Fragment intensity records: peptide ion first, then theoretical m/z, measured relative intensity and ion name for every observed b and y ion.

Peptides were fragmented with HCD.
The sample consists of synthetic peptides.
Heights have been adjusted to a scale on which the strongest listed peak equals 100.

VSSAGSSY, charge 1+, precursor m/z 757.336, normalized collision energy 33
182.081[33%] (y1)
187.108[98%] (b2)
269.113[100%] (y2)
274.140[60%] (b3)
345.177[12%] (b4)
356.145[17%] (y3)
402.198[25%] (b5)
413.167[15%] (y4)
484.204[19%] (y5)
489.230[12%] (b6)
571.236[31%] (y6)

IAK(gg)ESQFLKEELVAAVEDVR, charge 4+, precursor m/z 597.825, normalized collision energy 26
175.119[4%] (y1)
185.128[3%] (b2)
274.187[26%] (y2)
309.166[23%] (y5²⁺)
344.685[12%] (y6²⁺)
380.203[14%] (y7²⁺)
386.203[2%] (b6²⁺)
389.214[18%] (y3)
427.266[3%] (b3)
429.738[2%] (y8²⁺)
473.249[2%] (b11³⁺)
510.944[4%] (b12³⁺)
518.257[83%] (y4)
543.966[8%] (b13³⁺)
556.309[2%] (b4)
567.645[10%] (b14³⁺)
591.324[6%] (b15³⁺)
617.325[59%] (y5)
688.362[54%] (y6)
709.370[32%] (b11²⁺)
759.400[59%] (y7)
765.912[100%] (b12²⁺)
771.400[4%] (b6)
815.446[63%] (b13²⁺)
850.965[49%] (b14²⁺)
886.483[39%] (b15²⁺)
918.468[3%] (b7)
1031.552[7%] (b8)

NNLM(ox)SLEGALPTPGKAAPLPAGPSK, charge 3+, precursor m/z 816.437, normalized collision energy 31
147.113[13%] (y1)
229.093[100%] (b2)
234.145[3%] (y2)
331.198[22%] (y3)
342.177[63%] (b3)
388.219[35%] (y4)
459.256[6%] (y5)
489.213[11%] (b4)
518.811[5%] (y11²⁺)
556.309[87%] (y6)
576.245[3%] (b5)
595.848[65%] (y13²⁺)
646.372[11%] (y14²⁺)
669.393[5%] (y7)
689.329[5%] (b6)
694.898[40%] (y15²⁺)
751.440[22%] (y16²⁺)
766.446[65%] (y8)
786.959[5%] (y17²⁺)
815.470[35%] (y18²⁺)
837.483[24%] (y9)
879.991[33%] (y19²⁺)
908.520[30%] (y10)
936.533[11%] (y20²⁺)
980.049[25%] (y21²⁺)
1053.567[16%] (y22²⁺)
1093.636[5%] (y12)
1110.109[5%] (y23²⁺)
1190.689[48%] (y13)
1291.737[6%] (y14)
1388.790[76%] (y15)
1501.874[5%] (y16)

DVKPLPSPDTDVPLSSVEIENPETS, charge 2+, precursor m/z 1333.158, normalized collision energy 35
106.050[2%] (y1)
207.098[8%] (y2)
336.140[4%] (y3)
343.198[2%] (b3)
433.193[100%] (y4)
440.250[2%] (b4)
547.236[19%] (y5)
553.334[11%] (b5)
632.825[1%] (b12²⁺)
650.387[1%] (b6)
676.278[3%] (y6)
681.351[2%] (b13²⁺)
737.419[5%] (b7)
737.893[2%] (b14²⁺)
781.409[2%] (b15²⁺)
789.362[2%] (y7)
824.925[3%] (b16²⁺)
874.459[1%] (b17²⁺)
918.405[1%] (y8)
938.981[5%] (b18²⁺)
949.499[4%] (b9)
1050.547[6%] (b10)
1165.573[9%] (b11)
1264.642[18%] (b12)
1401.674[1%] (y13)
1474.779[2%] (b14)

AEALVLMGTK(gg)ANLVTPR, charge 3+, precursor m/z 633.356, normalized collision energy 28
175.119[9%] (y1)
201.087[85%] (b2)
272.124[100%] (b3)
272.172[45%] (y2)
373.219[77%] (y3)
385.208[50%] (b4)
472.288[60%] (y4)
484.277[30%] (b5)
506.799[11%] (y8²⁺)
557.322[19%] (y9²⁺)
585.372[24%] (y5)
585.833[50%] (y10²⁺)
597.361[17%] (b6)
651.353[77%] (y11²⁺)
699.415[61%] (y6)
707.895[94%] (y12²⁺)
728.401[10%] (b7)
757.430[64%] (y13²⁺)
770.452[49%] (y7)
813.972[22%] (y14²⁺)
849.490[41%] (y15²⁺)
1012.590[16%] (y8)
1113.637[9%] (y9)
1170.659[37%] (y10)
1301.699[13%] (y11)
1414.783[4%] (y12)

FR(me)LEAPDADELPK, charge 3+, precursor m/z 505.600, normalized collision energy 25
147.113[2%] (y1)
244.166[17%] (y2)
280.663[4%] (b4²⁺)
301.163[2%] (y5²⁺)
316.182[7%] (b5²⁺)
318.192[2%] (b2)
336.682[2%] (y6²⁺)
357.250[4%] (y3)
364.708[5%] (b6²⁺)
422.222[4%] (b7²⁺)
431.277[1%] (b3)
442.722[100%] (y8²⁺)
457.740[3%] (b8²⁺)
478.240[4%] (y9²⁺)
486.292[7%] (y4)
515.254[1%] (b9²⁺)
560.319[29%] (b4)
579.775[1%] (b10²⁺)
601.319[15%] (y5)
631.356[92%] (b5)
672.356[21%] (y6)
787.383[29%] (y7)
843.436[11%] (b7)
884.436[18%] (y8)
955.473[1%] (y9)
1158.543[1%] (b10)

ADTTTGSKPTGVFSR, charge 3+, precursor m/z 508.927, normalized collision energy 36
175.119[13%] (y1)
187.071[15%] (b2)
262.151[6%] (y2)
288.119[4%] (b3)
382.208[7%] (y7²⁺)
409.219[10%] (y3)
446.256[4%] (y8²⁺)
489.772[1%] (y9²⁺)
518.283[6%] (y10²⁺)
565.309[16%] (y5)
568.807[13%] (y11²⁺)
619.330[5%] (y12²⁺)
632.314[3%] (b13²⁺)
666.357[13%] (y6)
669.854[4%] (y13²⁺)
727.368[3%] (y14²⁺)
763.410[100%] (y7)
891.505[4%] (y8)
978.537[4%] (y9)
1035.558[5%] (y10)
1136.606[3%] (y11)

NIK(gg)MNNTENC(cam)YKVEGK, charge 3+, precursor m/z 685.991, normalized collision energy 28
147.113[6%] (y1)
204.134[21%] (y2)
228.134[14%] (b2)
333.177[10%] (y3)
432.245[9%] (y4)
470.272[18%] (b3)
499.242[9%] (y8²⁺)
560.340[5%] (y5)
563.763[3%] (y9²⁺)
601.313[4%] (b4)
614.287[8%] (y10²⁺)
671.309[13%] (y11²⁺)
715.356[2%] (b5)
723.404[6%] (y6)
728.330[20%] (y12²⁺)
793.851[66%] (y13²⁺)
883.434[10%] (y7)
914.919[100%] (y14²⁺)
926.919[5%] (b14²⁺)
971.461[6%] (y15²⁺)
997.477[17%] (y8)
1126.520[9%] (y9)
1227.567[4%] (y10)
1455.653[2%] (y12)

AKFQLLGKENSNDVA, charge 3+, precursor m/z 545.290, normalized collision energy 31
189.123[5%] (y2)
200.139[11%] (b2)
294.679[3%] (b5²⁺)
347.208[4%] (b3)
351.221[2%] (b6²⁺)
475.266[7%] (b4)
565.322[3%] (b10²⁺)
588.350[19%] (b5)
608.838[4%] (b11²⁺)
665.859[5%] (b12²⁺)
701.434[11%] (b6)
723.373[100%] (b13²⁺)
758.456[2%] (b7)
772.907[2%] (b14²⁺)
886.551[1%] (b8)

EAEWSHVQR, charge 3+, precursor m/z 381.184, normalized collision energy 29
175.119[29%] (y1)
201.087[6%] (b2)
270.156[94%] (y4²⁺)
303.178[48%] (y2)
313.672[95%] (y5²⁺)
402.246[100%] (y3)
406.712[29%] (y6²⁺)
471.233[7%] (y7²⁺)
506.752[1%] (y8²⁺)
539.305[43%] (y4)
626.337[79%] (y5)
812.416[7%] (y6)

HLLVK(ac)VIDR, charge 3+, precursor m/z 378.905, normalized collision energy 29
175.119[56%] (y1)
202.119[2%] (y3²⁺)
251.150[71%] (b2)
290.146[26%] (y2)
317.208[4%] (b5²⁺)
336.706[2%] (y5²⁺)
364.234[44%] (b3)
403.230[100%] (y3)
463.303[43%] (b4)
502.298[93%] (y4)
633.408[17%] (b5)
672.404[11%] (y5)
732.477[4%] (b6)

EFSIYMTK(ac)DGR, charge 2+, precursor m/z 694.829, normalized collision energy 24
175.119[3%] (y1)
232.140[9%] (y2)
277.118[13%] (b2)
347.167[13%] (y3)
364.150[13%] (b3)
456.716[11%] (y7²⁺)
477.234[5%] (b4)
513.258[2%] (y8²⁺)
517.273[14%] (y4)
556.774[3%] (y9²⁺)
618.321[34%] (y5)
630.308[2%] (y10²⁺)
640.298[4%] (b5)
749.361[53%] (y6)
912.424[100%] (y7)
1025.508[14%] (y8)
1112.541[29%] (y9)

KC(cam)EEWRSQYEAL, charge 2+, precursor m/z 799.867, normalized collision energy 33
132.102[42%] (y1)
203.139[40%] (y2)
289.133[40%] (b2)
332.182[3%] (y3)
418.175[8%] (b3)
445.203[2%] (b6²⁺)
488.719[8%] (b7²⁺)
495.245[5%] (y4)
547.218[10%] (b4)
552.748[47%] (b8²⁺)
634.280[50%] (b9²⁺)
698.801[100%] (b10²⁺)
733.297[7%] (b5)
734.320[57%] (b11²⁺)
866.437[20%] (y7)
889.398[13%] (b6)
1052.516[43%] (y8)
1104.489[20%] (b8)
1181.559[25%] (y9)
1267.552[8%] (b9)
1310.601[47%] (y10)
1396.595[10%] (b10)
1467.632[3%] (b11)
1470.632[37%] (y11)

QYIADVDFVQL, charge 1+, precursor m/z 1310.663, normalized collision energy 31
260.160[19%] (y2)
292.129[100%] (b2)
405.213[100%] (b3)
476.250[24%] (b4)
591.277[38%] (b5)
690.346[21%] (b6)
805.373[38%] (b7)
952.441[21%] (b8)